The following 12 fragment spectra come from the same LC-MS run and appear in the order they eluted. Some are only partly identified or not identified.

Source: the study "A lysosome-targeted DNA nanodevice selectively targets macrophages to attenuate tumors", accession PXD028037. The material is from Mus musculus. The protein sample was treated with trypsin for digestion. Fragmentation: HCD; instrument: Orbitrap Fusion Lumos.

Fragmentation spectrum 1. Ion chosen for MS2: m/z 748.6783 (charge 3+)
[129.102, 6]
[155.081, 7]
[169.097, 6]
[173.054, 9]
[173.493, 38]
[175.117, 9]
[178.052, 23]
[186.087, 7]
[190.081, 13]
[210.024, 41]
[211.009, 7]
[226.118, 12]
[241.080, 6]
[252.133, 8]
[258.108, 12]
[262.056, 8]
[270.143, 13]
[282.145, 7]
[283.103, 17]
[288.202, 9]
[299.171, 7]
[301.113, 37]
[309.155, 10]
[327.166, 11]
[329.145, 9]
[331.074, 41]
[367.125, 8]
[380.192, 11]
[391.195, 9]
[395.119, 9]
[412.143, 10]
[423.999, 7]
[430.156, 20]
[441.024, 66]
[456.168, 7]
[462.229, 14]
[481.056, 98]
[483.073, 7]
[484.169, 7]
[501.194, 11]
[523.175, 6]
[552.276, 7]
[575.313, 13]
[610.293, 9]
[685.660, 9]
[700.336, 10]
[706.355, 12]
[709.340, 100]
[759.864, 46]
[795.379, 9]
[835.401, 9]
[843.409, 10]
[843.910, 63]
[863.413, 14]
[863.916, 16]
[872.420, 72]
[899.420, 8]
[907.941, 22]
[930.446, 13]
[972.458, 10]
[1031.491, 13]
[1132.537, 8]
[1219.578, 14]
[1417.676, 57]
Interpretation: N(+0.98)GQEAGPATPTSTTSHMLASER (95%)
Chemical formula: C90H146N28O37S
Cleavages seen: 18 of 21
Peak labels:
* 175.117 = y_1
* 391.195 = y_3
* 462.229 = y_4
* 575.313 = y_5
* 706.355 = y_6
* 843.409 = y_7
* 930.446 = y_8
* 1031.491 = y_9
* 1132.537 = y_10
* 1219.578 = y_11
* 610.293 = y_11^2
* 1417.676 = y_13
* 709.340 = y_13^2
* 759.864 = y_14^2
* 795.379 = y_15^2
* 843.910 = y_16^2
* 872.420 = y_17^2
* 907.941 = y_18^2
* 972.458 = y_19^2
* 173.054 = b_2
* 301.113 = b_3
* 430.156 = b_4
* 501.194 = b_5
* 700.336 = y_13-H2O^2
* 835.401 = y_16-NH3^2
* 863.413 = y_17-H2O^2
* 863.916 = y_17-NH3^2
* 899.420 = y_18-NH3^2
* 283.103 = b_3-H2O
* 412.143 = b_4-H2O
* 484.169 = b_5-NH3
* 155.081 = internal GP
* 169.097 = internal PA
* 186.087 = internal GQ
* 226.118 = internal AGP
* 252.133 = internal PAT-H2O
* 258.108 = internal QE
* 270.143 = internal PAT
* 327.166 = internal GPAT
* 329.145 = internal QEA

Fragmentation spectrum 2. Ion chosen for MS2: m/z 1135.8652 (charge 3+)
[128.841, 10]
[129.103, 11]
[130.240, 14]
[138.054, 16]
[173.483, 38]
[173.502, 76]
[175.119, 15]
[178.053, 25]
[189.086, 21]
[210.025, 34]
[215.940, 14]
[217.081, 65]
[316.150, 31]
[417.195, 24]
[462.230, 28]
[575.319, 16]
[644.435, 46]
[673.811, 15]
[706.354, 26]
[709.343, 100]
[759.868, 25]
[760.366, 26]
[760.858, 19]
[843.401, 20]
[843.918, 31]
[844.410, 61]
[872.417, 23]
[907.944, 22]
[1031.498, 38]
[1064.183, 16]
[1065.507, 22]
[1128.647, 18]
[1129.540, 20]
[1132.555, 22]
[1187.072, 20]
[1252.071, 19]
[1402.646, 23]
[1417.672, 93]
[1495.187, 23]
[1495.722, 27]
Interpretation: SEVTGETSLEKN(+0.98)GQEAGPATPTSTTSHMLASER isolated at M+1 (75%) / SEVTGETSLEKNGQ(+0.98)EAGPATPTSTTSHMLASER isolated at M+1 (10%)
Peak labels (best match):
* 175.119 = y_1
* 462.230 = y_4
* 575.319 = y_5
* 706.354 = y_6
* 843.401 = y_7
* 1031.498 = y_9
* 1132.555 = y_10
* 1417.672 = y_13
* 709.343 = y_13^2
* 759.868 = y_14^2
* 843.918 = y_16^2
* 872.417 = y_17^2
* 907.944 = y_18^2
* 217.081 = b_2
* 316.150 = b_3
* 417.195 = b_4
* 189.086 = a_2
* 1129.540 = prec-H2O^3
* 760.366 = y_14^2+i
* 844.410 = y_7+i

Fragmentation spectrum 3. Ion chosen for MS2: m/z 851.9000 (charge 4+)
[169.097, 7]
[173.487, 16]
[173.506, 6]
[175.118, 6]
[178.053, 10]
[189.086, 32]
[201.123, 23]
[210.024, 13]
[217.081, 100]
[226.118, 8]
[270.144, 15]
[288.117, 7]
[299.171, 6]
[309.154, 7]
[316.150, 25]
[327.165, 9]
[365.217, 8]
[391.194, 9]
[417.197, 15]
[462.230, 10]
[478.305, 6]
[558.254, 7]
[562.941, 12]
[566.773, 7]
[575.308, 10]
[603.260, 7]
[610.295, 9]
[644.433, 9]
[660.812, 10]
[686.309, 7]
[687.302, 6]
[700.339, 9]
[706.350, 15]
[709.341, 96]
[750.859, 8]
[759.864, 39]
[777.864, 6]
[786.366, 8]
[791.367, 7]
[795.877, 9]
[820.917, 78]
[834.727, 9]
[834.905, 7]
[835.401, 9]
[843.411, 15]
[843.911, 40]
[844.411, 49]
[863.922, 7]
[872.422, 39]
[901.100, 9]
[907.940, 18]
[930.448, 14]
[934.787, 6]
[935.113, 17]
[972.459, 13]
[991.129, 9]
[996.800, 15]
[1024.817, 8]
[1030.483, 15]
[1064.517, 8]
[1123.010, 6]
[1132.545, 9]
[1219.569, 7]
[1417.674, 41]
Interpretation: SEVTGETSLEKN(+0.98)GQEAGPATPTSTTSHMLASER (85%)
Chemical formula: C138H226N40O58S
Cleavages seen: 22 of 32
Peak labels:
* 175.118 = y_1
* 391.194 = y_3
* 462.230 = y_4
* 575.308 = y_5
* 706.350 = y_6
* 843.411 = y_7
* 930.448 = y_8
* 1132.545 = y_10
* 566.773 = y_10^2
* 1219.569 = y_11
* 610.295 = y_11^2
* 660.812 = y_12^2
* 1417.674 = y_13
* 709.341 = y_13^2
* 759.864 = y_14^2
* 843.911 = y_16^2
* 562.941 = y_16^3
* 872.422 = y_17^2
* 907.940 = y_18^2
* 972.459 = y_19^2
* 791.367 = y_23^3
* 901.100 = y_26^3
* 934.787 = y_27^3
* 996.800 = y_29^3
* 1030.483 = y_30^3
* 217.081 = b_2
* 316.150 = b_3
* 417.197 = b_4
* 603.260 = b_6
* 558.254 = y_10-NH3^2
* 700.339 = y_13-H2O^2
* 750.859 = y_14-H2O^2
* 786.366 = y_15-H2O^2
* 834.905 = y_16-H2O^2
* 835.401 = y_16-NH3^2
* 686.309 = b_7-H2O
* 189.086 = a_2
* 169.097 = internal PA
* 201.123 = internal VT
* 226.118 = internal AGP
* 270.144 = internal PAT
* 288.117 = internal TGE
* 327.165 = internal GPAT
* 844.411 = y_16^2+i
* 935.113 = y_27^3+i

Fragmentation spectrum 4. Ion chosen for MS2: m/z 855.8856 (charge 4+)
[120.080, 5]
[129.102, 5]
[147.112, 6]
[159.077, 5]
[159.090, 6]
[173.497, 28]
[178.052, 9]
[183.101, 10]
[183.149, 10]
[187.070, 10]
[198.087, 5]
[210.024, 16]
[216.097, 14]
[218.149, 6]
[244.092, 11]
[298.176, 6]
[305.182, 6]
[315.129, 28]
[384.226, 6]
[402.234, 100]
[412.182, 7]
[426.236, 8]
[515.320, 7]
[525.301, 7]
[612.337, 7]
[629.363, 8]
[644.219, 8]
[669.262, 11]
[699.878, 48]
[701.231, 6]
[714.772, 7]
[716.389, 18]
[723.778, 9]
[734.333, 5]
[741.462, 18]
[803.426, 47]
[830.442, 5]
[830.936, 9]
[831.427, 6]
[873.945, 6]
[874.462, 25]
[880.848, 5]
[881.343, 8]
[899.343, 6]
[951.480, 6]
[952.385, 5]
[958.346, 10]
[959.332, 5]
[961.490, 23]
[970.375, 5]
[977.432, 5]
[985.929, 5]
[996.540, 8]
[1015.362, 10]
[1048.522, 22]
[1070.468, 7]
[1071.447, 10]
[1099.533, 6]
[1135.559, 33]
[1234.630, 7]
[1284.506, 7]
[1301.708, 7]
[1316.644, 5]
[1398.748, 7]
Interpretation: ADQPPC(+57.02)C(+57.02)EGPTATC(+57.02)QSPISQVSSSASSNIPSAK isolated at M+1 (99%)
Chemical formula: C137H223N41O55S3
Cleavages seen: 22 of 32
Peak labels:
* 147.112 = y_1
* 218.149 = y_2
* 305.182 = y_3
* 402.234 = y_4
* 515.320 = y_5
* 629.363 = y_6
* 716.389 = y_7
* 803.426 = y_8
* 874.462 = y_9
* 961.490 = y_10
* 1048.522 = y_11
* 1135.559 = y_12
* 1234.630 = y_13
* 830.442 = y_17^2
* 873.945 = y_18^2
* 187.070 = b_2
* 315.129 = b_3
* 412.182 = b_4
* 669.262 = b_6
* 958.346 = b_8
* 1015.362 = b_9
* 1284.506 = b_12
* 129.102 = y_1-H2O
* 384.226 = y_4-H2O
* 612.337 = y_6-NH3
* 159.077 = a_2
* 198.087 = internal QS-H2O
* 216.097 = internal QS
* 244.092 = internal DQ
* 298.176 = internal SPI
* 426.236 = internal QSPI
* 525.301 = internal PISQV
* 644.219 = internal PPC(+57.02)C(+57.02)E

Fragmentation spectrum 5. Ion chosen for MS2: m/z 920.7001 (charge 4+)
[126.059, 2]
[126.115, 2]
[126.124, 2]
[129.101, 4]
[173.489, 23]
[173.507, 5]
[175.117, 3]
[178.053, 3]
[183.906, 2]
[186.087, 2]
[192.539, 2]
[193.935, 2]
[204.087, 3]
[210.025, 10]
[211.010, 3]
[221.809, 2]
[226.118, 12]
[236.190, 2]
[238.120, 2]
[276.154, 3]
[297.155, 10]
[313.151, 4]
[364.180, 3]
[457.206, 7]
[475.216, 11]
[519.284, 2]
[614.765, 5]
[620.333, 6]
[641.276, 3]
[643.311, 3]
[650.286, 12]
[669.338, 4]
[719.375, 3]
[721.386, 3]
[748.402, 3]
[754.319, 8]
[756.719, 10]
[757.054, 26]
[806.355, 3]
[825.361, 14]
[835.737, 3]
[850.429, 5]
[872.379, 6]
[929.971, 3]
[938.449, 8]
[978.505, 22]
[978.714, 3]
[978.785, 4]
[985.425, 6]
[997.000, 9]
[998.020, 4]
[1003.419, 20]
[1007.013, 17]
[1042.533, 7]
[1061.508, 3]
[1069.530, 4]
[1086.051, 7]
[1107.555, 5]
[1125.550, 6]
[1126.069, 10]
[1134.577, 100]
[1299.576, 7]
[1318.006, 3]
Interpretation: TGTSQPN(+0.98)GQMPQAIPSAGPPLQEAQTQIETTKDEK (85%)
Chemical formula: C154H251N43O59S
Cleavages seen: 15 of 34
Peak labels:
* 276.154 = y_2
* 519.284 = y_4
* 620.333 = y_5
* 721.386 = y_6
* 850.429 = y_7
* 929.971 = y_16^2
* 978.505 = y_17^2
* 1007.013 = y_18^2
* 1042.533 = y_19^2
* 1086.051 = y_20^2
* 1134.577 = y_21^2
* 756.719 = y_21^3
* 475.216 = b_5
* 872.379 = b_9
* 1003.419 = b_10
* 1299.576 = b_13
* 129.101 = y_1-H2O
* 998.020 = y_18-H2O^2
* 1126.069 = y_21-NH3^2
* 457.206 = b_5-H2O
* 186.087 = internal GQ
* 226.118 = internal QP
* 297.155 = internal PQA
* 313.151 = internal SQP
* 757.054 = y_21^3+i

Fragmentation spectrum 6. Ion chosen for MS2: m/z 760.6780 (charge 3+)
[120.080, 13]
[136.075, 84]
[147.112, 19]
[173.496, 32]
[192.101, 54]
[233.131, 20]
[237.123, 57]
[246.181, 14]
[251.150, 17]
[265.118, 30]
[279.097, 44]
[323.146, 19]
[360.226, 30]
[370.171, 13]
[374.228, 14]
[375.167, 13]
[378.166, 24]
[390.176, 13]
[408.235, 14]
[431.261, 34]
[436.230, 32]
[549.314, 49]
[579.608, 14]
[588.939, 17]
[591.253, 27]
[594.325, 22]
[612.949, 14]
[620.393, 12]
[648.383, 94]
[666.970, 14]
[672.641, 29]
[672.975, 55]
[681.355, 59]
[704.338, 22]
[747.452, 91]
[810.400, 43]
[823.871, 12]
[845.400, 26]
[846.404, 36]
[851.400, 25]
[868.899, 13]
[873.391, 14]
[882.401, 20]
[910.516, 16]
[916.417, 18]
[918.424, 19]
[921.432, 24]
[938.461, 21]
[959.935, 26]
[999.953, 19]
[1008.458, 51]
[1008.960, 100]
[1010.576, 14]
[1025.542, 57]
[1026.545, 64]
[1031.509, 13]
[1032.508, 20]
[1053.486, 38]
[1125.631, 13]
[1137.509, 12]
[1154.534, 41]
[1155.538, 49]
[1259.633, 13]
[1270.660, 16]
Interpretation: YTPSGQSGAAASESLFISNHAY, carrying a sodium ion in place of a proton (+21.982 Da) at an undetermined site (40%)
Peak labels:
* 390.176 = y_3
* 591.253 = y_5
* 704.338 = y_6
* 851.400 = y_7
* 823.871 = y_16^2
* 916.417 = y_18^2
* 959.935 = y_19^2
* 1008.458 = y_20^2
* 672.641 = y_20^3
* 265.118 = b_2
* 999.953 = y_20-NH3^2
* 237.123 = a_2
* 323.146 = internal NHA
* 370.171 = internal PSGQ
* 120.080 = imm. F
* 136.075 = imm. Y
* 672.975 = y_20^3+i
* 1008.960 = y_20^2+i

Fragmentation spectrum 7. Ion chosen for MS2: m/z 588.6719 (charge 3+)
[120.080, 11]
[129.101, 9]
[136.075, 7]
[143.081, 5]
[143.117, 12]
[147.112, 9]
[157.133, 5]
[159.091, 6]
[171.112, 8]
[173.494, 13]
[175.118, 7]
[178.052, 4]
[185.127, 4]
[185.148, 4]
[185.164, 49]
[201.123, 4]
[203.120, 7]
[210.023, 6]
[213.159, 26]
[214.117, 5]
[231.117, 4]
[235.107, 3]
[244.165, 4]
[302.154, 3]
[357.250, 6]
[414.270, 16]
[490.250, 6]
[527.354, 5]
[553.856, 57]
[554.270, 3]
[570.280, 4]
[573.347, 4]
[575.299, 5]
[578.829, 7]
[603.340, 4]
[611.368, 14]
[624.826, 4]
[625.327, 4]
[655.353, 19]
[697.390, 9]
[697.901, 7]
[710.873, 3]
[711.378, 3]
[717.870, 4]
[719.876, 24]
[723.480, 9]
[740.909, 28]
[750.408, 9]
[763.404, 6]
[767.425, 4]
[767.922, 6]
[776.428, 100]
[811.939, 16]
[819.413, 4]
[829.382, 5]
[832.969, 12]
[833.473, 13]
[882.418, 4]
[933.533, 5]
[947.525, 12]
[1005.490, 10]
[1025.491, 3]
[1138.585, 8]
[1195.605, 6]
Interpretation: VLASGDN(+0.98)NRIPVIGPLK (85%) / VLASGDNN(+0.98)RIPVIGPLK (10%)
The doubt is over which residue is modified.
Chemical formula: C78H134N22O24
Cleavages seen: 12 of 16
Peak labels (best match):
* 147.112 = y_1
* 357.250 = y_3
* 414.270 = y_4
* 527.354 = y_5
* 723.480 = y_7
* 553.856 = y_10^2
* 611.368 = y_11^2
* 697.390 = y_13^2
* 740.909 = y_14^2
* 776.428 = y_15^2
* 832.969 = y_16^2
* 213.159 = b_2
* 1138.585 = b_11
* 129.101 = y_1-H2O
* 767.425 = y_15-H2O^2
* 185.164 = a_2
* 143.117 = internal IG-CO
* 157.133 = internal LA-CO
* 171.112 = internal IG
* 185.127 = internal LA
* 767.922 = y_15-H2O^2+i
* 833.473 = y_16^2+i

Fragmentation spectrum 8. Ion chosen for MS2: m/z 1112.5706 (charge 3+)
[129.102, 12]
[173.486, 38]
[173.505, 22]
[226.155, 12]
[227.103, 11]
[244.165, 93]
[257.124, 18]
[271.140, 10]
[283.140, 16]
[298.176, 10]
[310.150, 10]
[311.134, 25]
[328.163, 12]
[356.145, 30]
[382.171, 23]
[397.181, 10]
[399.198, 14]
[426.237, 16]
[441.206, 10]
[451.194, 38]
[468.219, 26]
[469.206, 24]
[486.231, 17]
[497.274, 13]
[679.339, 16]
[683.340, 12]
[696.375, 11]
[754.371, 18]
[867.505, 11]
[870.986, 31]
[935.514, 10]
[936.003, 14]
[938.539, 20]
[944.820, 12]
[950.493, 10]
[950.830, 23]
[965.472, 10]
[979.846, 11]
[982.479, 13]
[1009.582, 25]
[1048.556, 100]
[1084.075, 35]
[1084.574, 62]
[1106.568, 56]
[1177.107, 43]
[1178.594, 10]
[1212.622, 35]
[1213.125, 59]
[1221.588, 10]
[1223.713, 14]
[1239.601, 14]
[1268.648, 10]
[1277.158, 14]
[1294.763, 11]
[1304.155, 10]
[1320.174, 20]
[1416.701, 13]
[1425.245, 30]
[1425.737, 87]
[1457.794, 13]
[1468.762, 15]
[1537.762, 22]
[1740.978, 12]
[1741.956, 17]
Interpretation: QGAAASPLSQAGEAPEEPSVYATLAAARPEAVPK isolated at M+1 (99%)
Chemical formula: C145H232N40O50
Cleavages seen: 18 of 33
Peak labels:
* 244.165 = y_2
* 867.505 = y_8
* 938.539 = y_9
* 1009.582 = y_10
* 1223.713 = y_12
* 1294.763 = y_13
* 1457.794 = y_14
* 1740.978 = y_17
* 870.986 = y_17^2
* 935.514 = y_18^2
* 1048.556 = y_20^2
* 1084.075 = y_21^2
* 1177.107 = y_23^2
* 1212.622 = y_24^2
* 1320.174 = y_26^2
* 1425.245 = y_28^2
* 1468.762 = y_29^2
* 257.124 = b_3
* 328.163 = b_4
* 399.198 = b_5
* 486.231 = b_6
* 696.375 = b_8
* 982.479 = b_11
* 1239.601 = b_14
* 129.102 = y_1-H2O
* 226.155 = y_2-H2O
* 1416.701 = y_28-NH3^2
* 310.150 = b_4-H2O
* 311.134 = b_4-NH3
* 382.171 = b_5-NH3
* 468.219 = b_6-H2O
* 469.206 = b_6-NH3
* 679.339 = b_8-NH3
* 965.472 = b_11-NH3
* 1221.588 = b_14-H2O
* 1537.762 = b_32-NH3^2
* 1106.568 = prec-NH3^3
* 227.103 = internal PE
* 271.140 = internal GAAA
* 298.176 = internal SPL
* 356.145 = internal PEE
* 426.237 = internal PLSQ
* 497.274 = internal PLSQA
* 1084.574 = y_21^2+i
* 1213.125 = y_24^2+i
* 1425.737 = y_28^2+i

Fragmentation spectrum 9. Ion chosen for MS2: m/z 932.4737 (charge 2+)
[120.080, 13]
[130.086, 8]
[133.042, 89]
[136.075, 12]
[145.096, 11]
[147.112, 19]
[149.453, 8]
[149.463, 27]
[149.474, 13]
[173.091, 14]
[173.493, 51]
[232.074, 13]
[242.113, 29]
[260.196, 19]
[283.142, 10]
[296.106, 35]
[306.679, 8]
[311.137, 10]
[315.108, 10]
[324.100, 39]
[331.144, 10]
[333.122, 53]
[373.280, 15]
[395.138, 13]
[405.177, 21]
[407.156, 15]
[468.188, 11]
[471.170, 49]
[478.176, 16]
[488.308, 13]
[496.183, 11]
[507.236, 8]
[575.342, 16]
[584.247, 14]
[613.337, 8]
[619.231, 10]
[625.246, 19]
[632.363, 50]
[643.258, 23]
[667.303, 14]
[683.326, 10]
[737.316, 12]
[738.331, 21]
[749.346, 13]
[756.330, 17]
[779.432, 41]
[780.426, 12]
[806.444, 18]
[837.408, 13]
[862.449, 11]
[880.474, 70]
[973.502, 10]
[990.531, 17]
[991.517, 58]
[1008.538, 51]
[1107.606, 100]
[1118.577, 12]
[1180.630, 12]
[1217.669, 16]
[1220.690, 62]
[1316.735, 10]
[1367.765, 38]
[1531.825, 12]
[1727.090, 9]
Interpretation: TAC(+57.02)YFLVQTFGSDIIK isolated at M+1 (99%)
Chemical formula: C86H131N19O25S
Cleavages seen: 14 of 15
Peak labels:
* 147.112 = y_1
* 260.196 = y_2
* 373.280 = y_3
* 488.308 = y_4
* 575.342 = y_5
* 632.363 = y_6
* 779.432 = y_7
* 880.474 = y_8
* 1008.538 = y_9
* 1107.606 = y_10
* 1220.690 = y_11
* 1367.765 = y_12
* 173.091 = b_2
* 333.122 = b_3
* 496.183 = b_4
* 643.258 = b_5
* 756.330 = b_6
* 130.086 = y_1-NH3
* 990.531 = y_9-H2O
* 991.517 = y_9-NH3
* 315.108 = b_3-H2O
* 478.176 = b_4-H2O
* 625.246 = b_5-H2O
* 738.331 = b_6-H2O
* 837.408 = b_7-H2O
* 145.096 = a_2
* 468.188 = a_4
* 232.074 = internal AC(+57.02)
* 283.142 = internal YF-CO
* 296.106 = internal C(+57.02)Y-CO
* 311.137 = internal YF
* 324.100 = internal C(+57.02)Y
* 395.138 = internal AC(+57.02)Y
* 407.156 = internal FGSD
* 471.170 = internal C(+57.02)YF
* 120.080 = imm. F
* 133.042 = imm. C(cam)
* 136.075 = imm. Y

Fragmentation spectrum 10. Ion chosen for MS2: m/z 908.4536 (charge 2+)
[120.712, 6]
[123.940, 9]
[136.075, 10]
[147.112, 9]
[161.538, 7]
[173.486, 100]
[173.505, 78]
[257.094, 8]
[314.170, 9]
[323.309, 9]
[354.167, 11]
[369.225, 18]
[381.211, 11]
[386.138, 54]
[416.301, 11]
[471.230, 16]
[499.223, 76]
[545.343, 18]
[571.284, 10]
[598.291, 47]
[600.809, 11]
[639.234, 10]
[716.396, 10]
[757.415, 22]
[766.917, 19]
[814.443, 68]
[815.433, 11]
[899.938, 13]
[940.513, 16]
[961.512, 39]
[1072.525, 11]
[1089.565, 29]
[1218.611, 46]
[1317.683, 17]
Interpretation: C(+39.99)LELVEQFGPDELRK (75%)
Peak labels:
* 147.112 = y_1
* 416.301 = y_3
* 545.343 = y_4
* 757.415 = y_6
* 814.443 = y_7
* 961.512 = y_8
* 1089.565 = y_9
* 1218.611 = y_10
* 1317.683 = y_11
* 257.094 = b_2
* 386.138 = b_3
* 499.223 = b_4
* 598.291 = b_5
* 600.809 = y_10-H2O^2
* 471.230 = a_4
* 899.938 = prec-NH3^2

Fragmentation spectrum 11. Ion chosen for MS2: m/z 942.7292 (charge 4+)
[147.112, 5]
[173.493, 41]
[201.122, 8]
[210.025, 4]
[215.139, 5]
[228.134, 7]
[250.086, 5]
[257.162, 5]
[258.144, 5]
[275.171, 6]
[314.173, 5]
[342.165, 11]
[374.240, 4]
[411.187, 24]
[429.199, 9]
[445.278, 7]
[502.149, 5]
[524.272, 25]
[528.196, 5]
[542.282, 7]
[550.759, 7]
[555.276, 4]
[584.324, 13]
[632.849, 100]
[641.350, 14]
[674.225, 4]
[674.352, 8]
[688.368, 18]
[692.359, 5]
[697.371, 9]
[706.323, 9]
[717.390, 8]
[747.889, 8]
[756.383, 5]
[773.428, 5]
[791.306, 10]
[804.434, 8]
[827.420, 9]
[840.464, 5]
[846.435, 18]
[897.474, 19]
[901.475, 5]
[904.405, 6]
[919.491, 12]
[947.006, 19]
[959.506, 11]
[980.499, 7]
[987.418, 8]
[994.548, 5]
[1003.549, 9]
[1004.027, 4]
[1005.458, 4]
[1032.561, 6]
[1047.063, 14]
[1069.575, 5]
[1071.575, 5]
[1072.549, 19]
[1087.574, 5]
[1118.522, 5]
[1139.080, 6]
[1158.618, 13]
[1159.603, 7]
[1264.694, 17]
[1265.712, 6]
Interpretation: SLVQTYVGAISN(+0.98)GSLPC(+57.02)M(+15.99)ESAVLTLAQIENSAAVQK isolated at M+1 (90%)
Chemical formula: C161H268N42O57S2
Cleavages seen: 13 of 35
Peak labels:
* 147.112 = y_1
* 275.171 = y_2
* 374.240 = y_3
* 445.278 = y_4
* 717.390 = y_7
* 846.435 = y_8
* 959.506 = y_9
* 1087.574 = y_10
* 1158.618 = y_11
* 201.122 = b_2
* 692.359 = b_6
* 919.491 = b_9
* 1032.561 = b_10
* 257.162 = y_2-H2O
* 258.144 = y_2-NH3
* 1069.575 = y_10-H2O
* 674.352 = b_6-H2O
* 773.428 = b_7-H2O
* 901.475 = b_9-H2O

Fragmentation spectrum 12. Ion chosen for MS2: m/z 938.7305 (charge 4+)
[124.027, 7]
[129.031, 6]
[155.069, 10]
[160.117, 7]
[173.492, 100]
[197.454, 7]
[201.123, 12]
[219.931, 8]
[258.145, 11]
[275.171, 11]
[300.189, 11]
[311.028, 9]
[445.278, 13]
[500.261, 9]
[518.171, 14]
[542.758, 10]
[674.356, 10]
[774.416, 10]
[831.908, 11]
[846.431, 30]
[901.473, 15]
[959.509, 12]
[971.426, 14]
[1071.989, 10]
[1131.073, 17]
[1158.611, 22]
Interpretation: SLVQTYVGAISN(+0.98)GSLPC(+57.02)MESAVLTLAQIENSAAVQK isolated at M+1 (60%)
Peak labels:
* 275.171 = y_2
* 445.278 = y_4
* 846.431 = y_8
* 959.509 = y_9
* 1158.611 = y_11
* 201.123 = b_2
* 300.189 = b_3
* 258.145 = y_2-NH3
* 674.356 = b_6-H2O
* 901.473 = b_9-H2O
* 518.171 = internal PC(+57.02)ME